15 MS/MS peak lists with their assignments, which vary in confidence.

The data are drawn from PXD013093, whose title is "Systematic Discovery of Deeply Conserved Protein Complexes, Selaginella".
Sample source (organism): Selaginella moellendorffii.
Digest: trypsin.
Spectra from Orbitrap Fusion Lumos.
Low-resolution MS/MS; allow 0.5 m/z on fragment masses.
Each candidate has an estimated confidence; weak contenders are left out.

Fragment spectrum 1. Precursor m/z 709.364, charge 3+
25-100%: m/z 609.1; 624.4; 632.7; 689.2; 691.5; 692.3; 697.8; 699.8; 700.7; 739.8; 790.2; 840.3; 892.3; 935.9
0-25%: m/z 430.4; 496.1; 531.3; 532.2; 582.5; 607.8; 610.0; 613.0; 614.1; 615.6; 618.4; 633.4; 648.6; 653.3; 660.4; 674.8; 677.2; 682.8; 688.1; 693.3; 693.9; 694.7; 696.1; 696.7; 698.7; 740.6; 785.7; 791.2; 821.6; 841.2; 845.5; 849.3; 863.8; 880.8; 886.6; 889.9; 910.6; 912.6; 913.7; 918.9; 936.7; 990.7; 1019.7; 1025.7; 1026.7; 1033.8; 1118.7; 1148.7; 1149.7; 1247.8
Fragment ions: 430.4 = y4 | 632.7 = y12++ | 689.2 = y13++ | 739.8 = y14++ | 790.2 = y15++ | 863.8 = y16++ | 892.3 = y17++ | 935.9 = y18++ | 624.4 = y18+++ | 849.3 = b16++ | 531.3 = b5-NH3 | 845.5 = b8-H2O
Matches:
1. QQSGFTTLTGDGFKLDVPSK (prob. 0.90)
Bonds covered: 8 of 19
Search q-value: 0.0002
Residues the ladder does not order: T9-D16, V17-K20

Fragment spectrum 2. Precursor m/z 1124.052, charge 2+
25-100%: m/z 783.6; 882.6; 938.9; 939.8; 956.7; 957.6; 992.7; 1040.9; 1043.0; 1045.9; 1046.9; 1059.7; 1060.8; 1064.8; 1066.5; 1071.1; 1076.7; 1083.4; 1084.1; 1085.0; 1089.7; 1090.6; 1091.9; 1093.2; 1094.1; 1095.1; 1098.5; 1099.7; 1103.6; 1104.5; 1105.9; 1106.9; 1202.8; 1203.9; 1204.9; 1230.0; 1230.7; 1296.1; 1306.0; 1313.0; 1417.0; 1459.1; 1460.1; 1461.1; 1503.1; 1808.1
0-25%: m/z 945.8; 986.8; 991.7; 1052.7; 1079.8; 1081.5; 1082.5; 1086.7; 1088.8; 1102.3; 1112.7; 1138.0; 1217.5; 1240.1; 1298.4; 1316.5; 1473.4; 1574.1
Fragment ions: 783.6 = y7 | 882.6 = y8 | 1045.9 = y9 | 1230.0 = y11 | 1503.1 = y14 | 1574.1 = y15 | 1089.7 = b11 | 1202.8 = b12 | 1808.1 = b17 | 1046.9 = y9 M+1 | 1203.9 = b12 M+1
Matches:
1. VM[Oxidation]GELQASGEAIYVDDIPAPR (prob. 0.90)
Bonds covered: 8 of 20
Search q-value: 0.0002
Residues the ladder does not order: V1-Q6, S8-E10, D15-I17, P18-R21

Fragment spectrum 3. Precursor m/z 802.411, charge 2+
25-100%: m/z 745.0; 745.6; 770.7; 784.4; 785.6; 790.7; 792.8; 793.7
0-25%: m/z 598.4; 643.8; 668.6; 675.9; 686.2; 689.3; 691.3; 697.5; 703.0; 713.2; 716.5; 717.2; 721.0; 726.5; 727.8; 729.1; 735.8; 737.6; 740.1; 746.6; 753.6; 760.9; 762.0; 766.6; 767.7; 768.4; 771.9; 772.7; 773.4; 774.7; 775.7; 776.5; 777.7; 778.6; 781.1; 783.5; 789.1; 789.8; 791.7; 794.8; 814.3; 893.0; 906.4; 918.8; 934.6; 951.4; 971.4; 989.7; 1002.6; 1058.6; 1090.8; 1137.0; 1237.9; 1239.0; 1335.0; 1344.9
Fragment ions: 790.7 = y7 | 918.8 = y8 | 989.7 = y9 | 1237.9 = y11 | 1335.0 = y12 | 716.5 = y13++ | 745.0 = y14++ | 793.7 = prec-H2O++ | 791.7 = y7 M+1 | 1239.0 = y11 M+1
Matches:
1. DGPPTFAKPAM[Oxidation]TINK (prob. 0.99)
Bonds covered: 7 of 14
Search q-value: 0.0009
Residues the ladder does not order: T5-F6, P9-K15

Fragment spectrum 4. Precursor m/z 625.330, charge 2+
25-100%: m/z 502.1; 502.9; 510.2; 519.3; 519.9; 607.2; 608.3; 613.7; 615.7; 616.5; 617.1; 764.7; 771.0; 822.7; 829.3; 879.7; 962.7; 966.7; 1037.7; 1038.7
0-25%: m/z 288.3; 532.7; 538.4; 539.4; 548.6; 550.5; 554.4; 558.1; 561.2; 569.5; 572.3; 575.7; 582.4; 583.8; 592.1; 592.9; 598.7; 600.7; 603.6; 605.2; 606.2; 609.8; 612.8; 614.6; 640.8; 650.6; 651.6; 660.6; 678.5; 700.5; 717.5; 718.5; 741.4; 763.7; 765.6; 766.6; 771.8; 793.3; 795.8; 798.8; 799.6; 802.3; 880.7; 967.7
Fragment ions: 550.5 = y4 | 678.5 = y5 | 765.6 = y6 | 822.7 = y7 | 879.7 = y8 | 966.7 = y9 | 1037.7 = y10 | 700.5 = b8 | 962.7 = b10 | 660.6 = y5-H2O | 616.5 = prec-H2O++ | 880.7 = y8 M+1 | 967.7 = y9 M+1 | 1038.7 = y10 M+1
Matches:
1. VLASGGSQFDLR (prob. 0.99)
Bonds covered: 8 of 11
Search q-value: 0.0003
Residues the ladder does not order: V1-L2, F9-D10, L11-R12

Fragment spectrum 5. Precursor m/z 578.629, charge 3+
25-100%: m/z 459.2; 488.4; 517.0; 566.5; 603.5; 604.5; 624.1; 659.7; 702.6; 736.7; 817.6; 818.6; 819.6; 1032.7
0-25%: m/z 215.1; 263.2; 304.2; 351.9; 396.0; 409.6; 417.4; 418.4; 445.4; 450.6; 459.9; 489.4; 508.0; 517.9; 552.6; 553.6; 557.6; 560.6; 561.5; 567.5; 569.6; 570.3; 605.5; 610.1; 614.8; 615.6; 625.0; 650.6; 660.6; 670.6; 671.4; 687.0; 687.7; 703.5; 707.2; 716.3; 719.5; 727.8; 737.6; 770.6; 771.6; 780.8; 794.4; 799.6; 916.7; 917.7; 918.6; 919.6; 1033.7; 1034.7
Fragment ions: 304.2 = y2 | 417.4 = y3 | 488.4 = y4 | 603.5 = y5 | 702.6 = y6 | 817.6 = y7 | 916.7 = y8 | 687.0 = y12++ | 736.7 = y13++ | 263.2 = b2 | 719.5 = b6 | 917.7 = b8 | 1032.7 = b9 | 517.0 = b9++ | 624.1 = b11++ | 659.7 = b12++ | 716.3 = b13++ | 780.8 = b14++ | 650.6 = b12-H2O++ | 409.6 = y7++ or b7++ | 450.6 = b8-H2O++ or y8-NH3++ | 459.2 = y8++ or b8++ | 557.6 = b10-H2O++ or y10-NH3++ | 418.4 = y3 M+1 | 489.4 = y4 M+1 | 703.5 = y6 M+1 | 918.6 = b8 M+1 | 1033.7 = b9 M+1
Matches:
1. FDVNKDVVDVDAIER (prob. 0.99)
Bonds covered: 11 of 14
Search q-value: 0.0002
Residues the ladder does not order: F1-D2, N4-D6

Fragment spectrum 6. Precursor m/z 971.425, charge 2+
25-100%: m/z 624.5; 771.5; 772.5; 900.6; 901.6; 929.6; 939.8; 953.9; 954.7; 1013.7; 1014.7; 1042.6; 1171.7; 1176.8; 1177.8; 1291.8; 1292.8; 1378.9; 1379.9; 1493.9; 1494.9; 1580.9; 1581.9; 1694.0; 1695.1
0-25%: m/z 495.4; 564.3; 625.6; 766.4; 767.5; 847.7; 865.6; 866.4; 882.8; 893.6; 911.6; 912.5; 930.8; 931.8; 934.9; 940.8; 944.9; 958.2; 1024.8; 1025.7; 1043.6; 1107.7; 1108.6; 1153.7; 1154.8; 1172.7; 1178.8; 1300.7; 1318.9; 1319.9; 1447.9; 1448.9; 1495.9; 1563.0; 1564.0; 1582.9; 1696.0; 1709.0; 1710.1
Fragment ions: 495.4 = y4 | 624.5 = y5 | 771.5 = y6 | 900.6 = y7 | 1013.7 = y8 | 1176.8 = y9 | 1291.8 = y10 | 1378.9 = y11 | 1493.9 = y12 | 1580.9 = y13 | 1694.0 = y14 | 847.7 = y14++ | 564.3 = b5 | 766.4 = b7 | 929.6 = b8 | 1042.6 = b9 | 1171.7 = b10 | 1318.9 = b11 | 1447.9 = b12 | 1709.0 = b14 | 911.6 = b8-H2O | 1153.7 = b10-H2O | 1300.7 = b11-H2O | 625.6 = y5 M+1 | 767.5 = b7 M+1 | 772.5 = y6 M+1 | 901.6 = y7 M+1 | 912.5 = b8-H2O M+1 | 1014.7 = y8 M+1 | 1043.6 = b9 M+1 | 1154.8 = b10-H2O M+1 | 1172.7 = b10 M+1 | 1177.8 = y9 M+1 | 1292.8 = y10 M+1 | 1379.9 = y11 M+1 | 1448.9 = b12 M+1 | 1581.9 = y13 M+1 | 1695.1 = y14 M+1
Matches:
1. TM[Oxidation]ISDSDYLEFENFSK (prob. 0.99)
Bonds covered: 12 of 15
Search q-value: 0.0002
Residues the ladder does not order: T1-M2, N13-F14, S15-K16

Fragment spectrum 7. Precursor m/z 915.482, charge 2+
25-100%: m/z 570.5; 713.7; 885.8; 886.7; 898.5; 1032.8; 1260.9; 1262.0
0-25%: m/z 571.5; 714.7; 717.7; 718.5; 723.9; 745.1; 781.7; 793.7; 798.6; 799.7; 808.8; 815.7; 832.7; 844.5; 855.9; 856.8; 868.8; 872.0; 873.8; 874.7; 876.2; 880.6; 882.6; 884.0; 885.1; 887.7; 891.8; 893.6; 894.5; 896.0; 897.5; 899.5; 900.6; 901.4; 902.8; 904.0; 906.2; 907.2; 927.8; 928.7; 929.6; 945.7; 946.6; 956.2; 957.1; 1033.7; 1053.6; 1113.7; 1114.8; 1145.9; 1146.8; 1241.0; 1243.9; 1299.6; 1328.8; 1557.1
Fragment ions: 570.5 = y5 | 717.7 = y6 | 885.8 = y8 | 1032.8 = y9 | 1145.9 = y10 | 798.6 = b7 | 945.7 = b8 | 1113.7 = b10 | 1260.9 = b11 | 781.7 = b7-NH3 | 927.8 = b8-H2O | 928.7 = b8-NH3 | 1243.9 = b11-NH3 | 571.5 = y5 M+1 | 718.5 = y6 M+1 | 886.7 = y8 M+1 | 929.6 = b8-NH3 M+1 | 946.6 = b8 M+1 | 1033.7 = y9 M+1 | 1146.8 = y10 M+1 | 1262.0 = b11 M+1
Matches:
1. TNLNELLM[Oxidation]PAFPGQLR (prob. 0.90)
Bonds covered: 5 of 15
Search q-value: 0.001
Residues the ladder does not order: T1-L6, P9-A10, P12-R16

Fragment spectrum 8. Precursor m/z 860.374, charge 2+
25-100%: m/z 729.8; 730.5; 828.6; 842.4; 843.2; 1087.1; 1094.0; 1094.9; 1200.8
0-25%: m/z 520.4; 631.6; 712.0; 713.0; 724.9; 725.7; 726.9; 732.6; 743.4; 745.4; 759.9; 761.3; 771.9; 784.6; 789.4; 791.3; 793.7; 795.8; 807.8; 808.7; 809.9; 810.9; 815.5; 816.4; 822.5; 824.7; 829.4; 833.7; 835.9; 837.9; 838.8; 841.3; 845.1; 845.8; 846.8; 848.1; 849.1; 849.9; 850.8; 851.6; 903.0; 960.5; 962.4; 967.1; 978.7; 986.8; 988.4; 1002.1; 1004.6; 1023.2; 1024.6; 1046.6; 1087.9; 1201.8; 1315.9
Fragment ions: 1200.8 = y11 | 1315.9 = y12 | 520.4 = b5 | 732.6 = b7 | 789.4 = b8
Matches:
1. SM[Oxidation]GIDPDGPWEM[Oxidation]AGPK (prob. 0.90)
Bonds covered: 4 of 15
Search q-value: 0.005
Residues the ladder does not order: S1-I4, P6-D7, P9-K16

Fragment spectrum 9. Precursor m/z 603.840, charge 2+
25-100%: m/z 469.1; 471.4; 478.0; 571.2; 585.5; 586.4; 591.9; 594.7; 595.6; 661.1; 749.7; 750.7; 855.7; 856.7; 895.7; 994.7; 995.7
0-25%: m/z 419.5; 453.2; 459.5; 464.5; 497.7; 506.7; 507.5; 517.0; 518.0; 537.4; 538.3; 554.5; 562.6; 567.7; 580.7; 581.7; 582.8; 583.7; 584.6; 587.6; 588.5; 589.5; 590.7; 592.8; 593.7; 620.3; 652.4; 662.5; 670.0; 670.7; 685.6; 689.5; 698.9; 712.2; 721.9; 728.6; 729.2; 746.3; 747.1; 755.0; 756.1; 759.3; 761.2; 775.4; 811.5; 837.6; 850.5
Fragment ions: 537.4 = y5 | 895.7 = y9 | 994.7 = y10 | 554.5 = y11++ | 652.4 = b7-H2O | 594.7 = prec-H2O++ | 995.7 = y10 M+1
Matches:
1. VIVDTAAGYLGK (prob. 0.90)
Bonds covered: 4 of 11
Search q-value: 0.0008
Residues the ladder does not order: D4-A7, G8-K12

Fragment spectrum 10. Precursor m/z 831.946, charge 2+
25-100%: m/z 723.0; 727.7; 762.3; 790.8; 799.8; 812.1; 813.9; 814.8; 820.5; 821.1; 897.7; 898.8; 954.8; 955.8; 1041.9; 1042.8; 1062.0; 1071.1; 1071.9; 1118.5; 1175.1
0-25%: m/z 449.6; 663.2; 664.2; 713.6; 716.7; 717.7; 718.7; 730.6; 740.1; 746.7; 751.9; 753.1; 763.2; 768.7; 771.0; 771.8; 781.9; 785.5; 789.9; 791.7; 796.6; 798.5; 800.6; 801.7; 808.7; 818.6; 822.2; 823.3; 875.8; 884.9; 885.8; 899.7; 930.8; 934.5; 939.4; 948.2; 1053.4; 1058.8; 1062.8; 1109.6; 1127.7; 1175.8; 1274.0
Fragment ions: 730.6 = y7 | 1058.8 = y10 | 820.5 = b8
Matches:
1. VSGFDVQSINLISAGR (prob. 0.90)
Bonds covered: 3 of 15
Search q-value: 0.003
Residues the ladder does not order: V1-V6, Q7-S8, N10-R16

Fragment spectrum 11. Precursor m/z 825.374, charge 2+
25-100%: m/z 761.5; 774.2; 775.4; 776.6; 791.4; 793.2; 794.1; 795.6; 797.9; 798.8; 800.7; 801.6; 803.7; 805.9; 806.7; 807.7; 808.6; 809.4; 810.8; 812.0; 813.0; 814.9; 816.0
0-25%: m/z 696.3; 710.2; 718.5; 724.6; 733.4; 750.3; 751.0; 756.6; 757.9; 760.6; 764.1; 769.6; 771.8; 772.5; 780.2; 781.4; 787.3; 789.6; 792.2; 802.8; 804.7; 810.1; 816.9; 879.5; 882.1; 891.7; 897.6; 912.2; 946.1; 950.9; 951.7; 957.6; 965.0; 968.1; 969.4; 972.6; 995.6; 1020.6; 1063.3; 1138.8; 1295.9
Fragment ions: 718.5 = y13++ | 816.0 = prec-H2O++
Matches:
1. TIAADWTNSNGDQEK (prob. 0.60)

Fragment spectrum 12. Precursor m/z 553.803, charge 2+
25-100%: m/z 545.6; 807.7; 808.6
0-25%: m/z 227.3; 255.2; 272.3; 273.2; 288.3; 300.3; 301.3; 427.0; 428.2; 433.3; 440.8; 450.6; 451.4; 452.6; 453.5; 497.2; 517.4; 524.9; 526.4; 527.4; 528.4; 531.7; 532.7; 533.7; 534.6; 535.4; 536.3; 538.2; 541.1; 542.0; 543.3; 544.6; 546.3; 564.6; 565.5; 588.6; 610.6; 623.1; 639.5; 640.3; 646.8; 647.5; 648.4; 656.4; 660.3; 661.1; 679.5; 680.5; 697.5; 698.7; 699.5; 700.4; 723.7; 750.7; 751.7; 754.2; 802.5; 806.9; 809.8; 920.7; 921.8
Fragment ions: 451.4 = y3 | 564.6 = y4 | 679.5 = y5 | 750.7 = y6 | 807.7 = y7 | 920.7 = y8 | 300.3 = b2 | 428.2 = b4 | 543.3 = b5 | 656.4 = b6 | 272.3 = a2 | 544.6 = prec-H2O++ | 680.5 = y5 M+1 | 751.7 = y6 M+1 | 808.6 = y7 M+1 | 921.8 = y8 M+1
Matches:
1. WIGADLYLR (prob. 0.99)
Bonds covered: 6 of 8
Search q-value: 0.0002
Residues the ladder does not order: Y7-R9

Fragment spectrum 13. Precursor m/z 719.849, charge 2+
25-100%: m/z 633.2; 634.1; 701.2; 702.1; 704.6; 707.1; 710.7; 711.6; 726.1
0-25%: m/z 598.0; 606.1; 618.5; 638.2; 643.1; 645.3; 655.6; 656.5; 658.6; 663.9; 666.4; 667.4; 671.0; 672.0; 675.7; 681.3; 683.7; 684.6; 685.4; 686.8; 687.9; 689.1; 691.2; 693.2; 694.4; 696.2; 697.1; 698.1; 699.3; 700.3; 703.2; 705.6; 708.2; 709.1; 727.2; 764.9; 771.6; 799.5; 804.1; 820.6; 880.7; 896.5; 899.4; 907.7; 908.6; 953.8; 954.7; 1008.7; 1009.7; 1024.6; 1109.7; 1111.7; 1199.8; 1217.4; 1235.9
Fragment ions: 907.7 = y9 | 1008.7 = y10 | 710.7 = prec-H2O++ | 908.6 = y9 M+1 | 1009.7 = y10 M+1
Matches:
1. LDTTTSTTDDAIGK (prob. 0.99)
Bonds covered: 2 of 13
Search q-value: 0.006
Residues the ladder does not order: L1-T4, S6-K14

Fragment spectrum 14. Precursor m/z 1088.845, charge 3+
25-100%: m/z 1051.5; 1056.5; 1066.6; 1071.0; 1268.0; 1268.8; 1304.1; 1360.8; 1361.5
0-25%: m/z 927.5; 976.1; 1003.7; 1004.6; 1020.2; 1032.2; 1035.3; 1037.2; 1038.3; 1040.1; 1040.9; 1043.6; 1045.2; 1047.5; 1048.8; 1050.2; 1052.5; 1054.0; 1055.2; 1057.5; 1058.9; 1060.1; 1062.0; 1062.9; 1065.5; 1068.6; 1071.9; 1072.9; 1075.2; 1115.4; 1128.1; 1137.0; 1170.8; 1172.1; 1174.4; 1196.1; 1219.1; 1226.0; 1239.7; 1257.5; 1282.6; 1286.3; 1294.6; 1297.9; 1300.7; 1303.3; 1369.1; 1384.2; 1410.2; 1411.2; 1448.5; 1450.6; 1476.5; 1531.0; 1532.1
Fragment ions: 976.1 = y18++ | 1219.1 = y22++ | 1268.0 = y23++ | 1303.3 = y24++ | 1239.7 = b23++ | 1304.1 = b24++ | 1020.2 = y28-H2O+++ | 927.5 = y17++ or b9 | 1056.5 = y10 or b10
Matches:
1. STEEVNAPVEEEPKPTEVENPTAEEDVPAK (prob. 0.90)
Bonds covered: 6 of 29
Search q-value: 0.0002
Residues the ladder does not order: S1-N6, V9-E12, P13-A23, E25-K30

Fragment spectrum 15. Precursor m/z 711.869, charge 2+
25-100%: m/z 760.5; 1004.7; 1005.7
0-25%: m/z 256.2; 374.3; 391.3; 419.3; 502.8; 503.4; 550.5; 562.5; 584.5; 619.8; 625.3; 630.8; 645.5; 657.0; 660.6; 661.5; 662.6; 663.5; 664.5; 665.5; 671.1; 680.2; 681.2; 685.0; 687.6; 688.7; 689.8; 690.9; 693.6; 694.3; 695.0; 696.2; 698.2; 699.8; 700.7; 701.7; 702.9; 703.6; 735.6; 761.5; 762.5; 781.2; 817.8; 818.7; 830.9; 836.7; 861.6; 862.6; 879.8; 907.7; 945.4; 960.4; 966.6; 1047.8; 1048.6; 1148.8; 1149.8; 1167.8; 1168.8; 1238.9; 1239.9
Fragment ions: 735.6 = y6 | 836.7 = y7 | 907.7 = y8 | 1004.7 = y9 | 1167.8 = y10 | 584.5 = y10++ | 1238.9 = y11 | 419.3 = b4 | 391.3 = a4 | 702.9 = prec-H2O++ | 1005.7 = y9 M+1 | 1168.8 = y10 M+1 | 1239.9 = y11 M+1
Matches:
1. LAAYPATWVESSK (prob. 0.99)
Bonds covered: 6 of 12
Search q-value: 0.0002
Residues the ladder does not order: L1-A2, W8-K13